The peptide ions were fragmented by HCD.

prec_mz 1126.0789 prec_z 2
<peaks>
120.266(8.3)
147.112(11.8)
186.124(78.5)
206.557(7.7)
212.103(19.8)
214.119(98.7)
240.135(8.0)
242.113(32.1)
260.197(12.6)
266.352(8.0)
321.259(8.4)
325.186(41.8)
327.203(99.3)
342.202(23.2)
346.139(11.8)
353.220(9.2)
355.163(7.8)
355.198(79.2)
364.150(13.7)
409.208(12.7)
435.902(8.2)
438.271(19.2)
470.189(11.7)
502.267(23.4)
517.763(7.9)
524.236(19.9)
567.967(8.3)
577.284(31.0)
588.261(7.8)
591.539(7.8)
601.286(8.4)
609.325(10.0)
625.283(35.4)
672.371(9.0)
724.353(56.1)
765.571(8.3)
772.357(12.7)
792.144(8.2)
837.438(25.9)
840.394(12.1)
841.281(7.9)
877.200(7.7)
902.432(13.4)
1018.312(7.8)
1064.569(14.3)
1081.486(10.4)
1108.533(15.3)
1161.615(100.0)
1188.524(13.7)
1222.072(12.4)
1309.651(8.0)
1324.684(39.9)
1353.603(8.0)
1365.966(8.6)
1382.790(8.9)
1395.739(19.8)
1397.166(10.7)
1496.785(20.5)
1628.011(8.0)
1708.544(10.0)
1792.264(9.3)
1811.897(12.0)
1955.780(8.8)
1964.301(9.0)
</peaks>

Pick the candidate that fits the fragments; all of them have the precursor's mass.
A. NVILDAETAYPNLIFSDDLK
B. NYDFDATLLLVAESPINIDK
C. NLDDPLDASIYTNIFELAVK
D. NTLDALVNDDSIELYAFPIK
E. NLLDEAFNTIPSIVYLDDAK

A = NVILDAETAYPNLIFSDDLK.

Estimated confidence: 0.99
Identified fragments: 147.112 = y1, 260.197 = y2, 577.284 = y5, 724.353 = y6, 837.438 = y7, 1064.569 = y9, 1161.615 = y10, 1324.684 = y11, 1395.739 = y12, 1496.785 = y13, 1811.897 = y16, 214.119 = b2, 327.203 = b3, 609.325 = b6-17, 186.124 = a2, 212.103 = internal PN, 325.186 = internal PNL, 342.202 = internal ILD, 438.271 = internal PNLI, 672.371 = internal PNLIFS